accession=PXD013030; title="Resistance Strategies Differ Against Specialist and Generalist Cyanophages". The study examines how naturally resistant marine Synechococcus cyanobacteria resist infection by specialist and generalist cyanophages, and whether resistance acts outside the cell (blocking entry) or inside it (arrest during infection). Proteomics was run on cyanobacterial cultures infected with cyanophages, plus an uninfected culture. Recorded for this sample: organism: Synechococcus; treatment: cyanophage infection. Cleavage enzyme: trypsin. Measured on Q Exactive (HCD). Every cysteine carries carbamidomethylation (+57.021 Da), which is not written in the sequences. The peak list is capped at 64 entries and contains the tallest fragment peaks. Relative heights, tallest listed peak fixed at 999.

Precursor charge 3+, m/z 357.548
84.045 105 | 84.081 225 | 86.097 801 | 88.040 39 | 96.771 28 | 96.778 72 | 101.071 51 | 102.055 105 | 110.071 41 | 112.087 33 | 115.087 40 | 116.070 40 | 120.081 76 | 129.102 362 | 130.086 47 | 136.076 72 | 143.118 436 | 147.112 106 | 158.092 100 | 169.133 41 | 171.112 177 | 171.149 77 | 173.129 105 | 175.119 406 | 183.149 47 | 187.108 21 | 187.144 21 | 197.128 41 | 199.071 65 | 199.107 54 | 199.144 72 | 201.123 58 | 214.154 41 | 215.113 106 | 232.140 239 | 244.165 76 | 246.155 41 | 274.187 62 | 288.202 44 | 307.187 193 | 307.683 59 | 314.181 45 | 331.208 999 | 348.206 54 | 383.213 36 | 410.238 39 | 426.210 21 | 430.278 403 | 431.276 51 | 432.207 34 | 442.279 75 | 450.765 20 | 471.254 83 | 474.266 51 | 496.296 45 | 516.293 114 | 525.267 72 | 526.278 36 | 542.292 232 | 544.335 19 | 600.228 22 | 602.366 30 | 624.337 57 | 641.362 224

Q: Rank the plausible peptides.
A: GLKENVVVGR, probability 0.99

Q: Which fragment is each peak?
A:
m/z 84.045: E-H2O immonium
m/z 84.081: K-NH3 immonium
m/z 86.097: L/I immonium
m/z 102.055: E immonium
m/z 112.087: R-NH3 immonium
m/z 143.118: a(2)
m/z 158.092: y(1)-NH3
m/z 171.112: b(2)
m/z 171.149: int(VV-CO)
m/z 175.119: y(1)
m/z 199.144: int(VV)
m/z 215.113: y(2)-NH3
m/z 232.140: y(2)
m/z 314.181: y(3)-NH3
m/z 331.208: y(3)
m/z 410.238: b(4)-H2O
m/z 430.278: y(4)
m/z 450.765: y(8)²⁺
m/z 471.254: int(KENV)
m/z 525.267: b(5)-NH3
m/z 542.292: b(5)
m/z 624.337: b(6)-NH3
m/z 641.362: b(6)

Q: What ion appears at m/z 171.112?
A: The peak at m/z 171.112 is assigned to b(2), which represents the first 2 residues (GL), charge 1+.